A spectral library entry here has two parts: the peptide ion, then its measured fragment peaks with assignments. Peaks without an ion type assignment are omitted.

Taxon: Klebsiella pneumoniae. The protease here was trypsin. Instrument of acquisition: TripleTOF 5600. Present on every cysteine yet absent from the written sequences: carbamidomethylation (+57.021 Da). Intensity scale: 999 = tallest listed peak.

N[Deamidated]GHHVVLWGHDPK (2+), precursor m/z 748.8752
110.072 753 H immonium
129.102 625 y1-H2O
147.113 148 y1
226.155 182 y2-H2O
244.165 999 y2
310.113 463 b3
447.172 193 b4
496.248 203 y4
546.243 193 b5
944.470 387 b8
Confidence in the match: 95%